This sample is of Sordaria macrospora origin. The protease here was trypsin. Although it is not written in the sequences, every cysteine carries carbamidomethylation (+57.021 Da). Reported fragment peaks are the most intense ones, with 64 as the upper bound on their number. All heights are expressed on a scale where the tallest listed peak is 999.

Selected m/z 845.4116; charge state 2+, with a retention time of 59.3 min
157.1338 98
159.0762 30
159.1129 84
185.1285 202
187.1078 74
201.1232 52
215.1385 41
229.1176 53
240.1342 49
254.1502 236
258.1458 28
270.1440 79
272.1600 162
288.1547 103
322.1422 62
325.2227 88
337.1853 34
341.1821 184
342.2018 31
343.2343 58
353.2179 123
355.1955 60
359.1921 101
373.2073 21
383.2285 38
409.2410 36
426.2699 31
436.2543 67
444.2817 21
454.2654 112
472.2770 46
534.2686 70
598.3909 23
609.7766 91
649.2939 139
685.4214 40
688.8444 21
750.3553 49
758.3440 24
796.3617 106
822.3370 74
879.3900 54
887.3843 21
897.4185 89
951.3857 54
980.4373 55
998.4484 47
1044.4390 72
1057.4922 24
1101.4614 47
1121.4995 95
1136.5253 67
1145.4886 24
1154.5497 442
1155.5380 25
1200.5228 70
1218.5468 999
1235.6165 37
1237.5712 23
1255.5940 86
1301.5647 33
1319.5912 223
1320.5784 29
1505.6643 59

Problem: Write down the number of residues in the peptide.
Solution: The peptide is 16 residues long.

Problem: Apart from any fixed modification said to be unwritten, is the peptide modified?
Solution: Yes. Mods: oxidation on M14.

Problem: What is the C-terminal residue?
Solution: Valine (V)

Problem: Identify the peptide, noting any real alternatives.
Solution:
* IASVTPGIEHDFTM[+15.9949]GV, probability 99%

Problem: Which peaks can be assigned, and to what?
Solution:
* 157.13 = a2
* 159.08 = AS internal
* 159.11 = SV-28 internal
* 185.13 = b2
* 187.11 = SV internal
* 201.12 = VT internal
* 254.15 = b3-18
* 258.15 = y3-64
* 270.14 = SVT-18 internal
* 272.16 = b3
* 288.15 = SVT internal
* 322.14 = y3
* 353.22 = b4-18
* 355.20 = VTPG internal
* 359.19 = y4-64
* 444.28 = a5
* 454.27 = b5-18
* 472.28 = b5
* 534.27 = PGIEH internal
* 609.78 = y11^2
* 649.29 = PGIEHD internal
* 758.34 = y7-64
* 822.34 = y7
* 887.38 = y8-64
* 951.39 = y8
* 1057.49 = y10-64
* 1121.50 = y10
* 1154.55 = y11-64
* 1200.52 = y11-18
* 1218.55 = y11
* 1255.59 = y12-64
* 1301.56 = y12-18
* 1319.59 = y12

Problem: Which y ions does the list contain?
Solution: y3, y7, y8, y10, y11 and y12.

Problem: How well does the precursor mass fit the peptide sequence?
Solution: The expected m/z is 845.4113, making the error +0.4 ppm.

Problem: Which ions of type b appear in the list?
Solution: b2, b3 and b5.

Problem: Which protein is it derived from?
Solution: Autophagy-related protein 3 (SMACR_05399, A0A8S8ZMV5), residues 331 to 346.